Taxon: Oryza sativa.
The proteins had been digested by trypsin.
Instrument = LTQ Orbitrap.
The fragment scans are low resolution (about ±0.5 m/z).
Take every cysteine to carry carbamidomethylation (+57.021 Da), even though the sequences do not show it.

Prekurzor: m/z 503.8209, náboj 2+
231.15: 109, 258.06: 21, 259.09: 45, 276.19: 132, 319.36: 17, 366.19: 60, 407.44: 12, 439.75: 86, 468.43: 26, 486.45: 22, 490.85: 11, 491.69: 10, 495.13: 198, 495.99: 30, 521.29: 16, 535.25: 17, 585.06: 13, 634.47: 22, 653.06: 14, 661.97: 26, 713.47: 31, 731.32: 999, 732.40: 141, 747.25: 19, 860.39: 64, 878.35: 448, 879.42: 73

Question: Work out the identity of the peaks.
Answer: 258.06 [b2-H2O], 259.09 [b2-NH3], 276.19 [b2], 366.19 [y7(2+)], 439.75 [y8(2+)], 634.47 [y6], 713.47 [y7-H2O], 731.32 [y7], 732.40 [y7 M+1], 747.25 [b7], 860.39 [b8], 878.35 [y8], 879.42 [y8 M+1]

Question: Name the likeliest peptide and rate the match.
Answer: KFPGAVFLK
Confidence in the match: 99%

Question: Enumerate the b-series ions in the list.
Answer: b2, b7 and b8.

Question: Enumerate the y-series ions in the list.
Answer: y6, y7 and y8.

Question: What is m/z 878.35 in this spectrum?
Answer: Peak at m/z 878.35, assigned y8: the last 8 residues (FPGAVFLK), charge 1+.